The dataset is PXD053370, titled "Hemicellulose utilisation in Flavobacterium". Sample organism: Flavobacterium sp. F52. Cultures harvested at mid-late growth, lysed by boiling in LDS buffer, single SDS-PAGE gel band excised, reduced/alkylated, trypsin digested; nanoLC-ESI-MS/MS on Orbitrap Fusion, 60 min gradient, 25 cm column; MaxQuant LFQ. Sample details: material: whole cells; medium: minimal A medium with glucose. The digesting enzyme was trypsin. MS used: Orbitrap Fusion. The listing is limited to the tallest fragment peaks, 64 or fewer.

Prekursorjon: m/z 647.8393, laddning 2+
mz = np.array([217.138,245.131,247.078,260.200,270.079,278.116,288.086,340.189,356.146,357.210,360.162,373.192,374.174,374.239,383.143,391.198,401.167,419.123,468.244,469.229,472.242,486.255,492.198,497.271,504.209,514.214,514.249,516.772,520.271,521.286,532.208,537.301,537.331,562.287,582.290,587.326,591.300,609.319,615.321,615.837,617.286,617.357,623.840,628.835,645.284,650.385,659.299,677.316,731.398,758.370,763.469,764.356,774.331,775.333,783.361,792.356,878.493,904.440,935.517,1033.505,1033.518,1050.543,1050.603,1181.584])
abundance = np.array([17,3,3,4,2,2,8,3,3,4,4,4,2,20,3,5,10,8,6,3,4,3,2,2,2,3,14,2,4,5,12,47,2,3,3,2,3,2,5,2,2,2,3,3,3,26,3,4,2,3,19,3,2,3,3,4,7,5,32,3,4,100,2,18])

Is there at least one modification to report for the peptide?
No, none.

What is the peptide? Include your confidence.
LMDGDLIYNLK
Probability: 99%

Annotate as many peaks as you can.
260.20 y2+, 374.24 y3+, 537.30 y4+, 650.39 y5+, 763.47 y6+, 878.49 y7+, 935.52 y8+, 1050.54 y9+, 1181.58 y10+, 591.30 y10++, 245.13 b2+, 360.16 b3+, 532.21 b5+, 645.28 b6+, 758.37 b7+, 357.21 y3-NH3+, 520.27 y4-NH3+, 1033.52 y9-NH3+, 516.77 y9-H2O++, 582.29 y10-H2O++, 217.14 a2+, 504.21 a5+, 391.20 int. IYN, 401.17 int. DGDL, 419.12 int. MDGD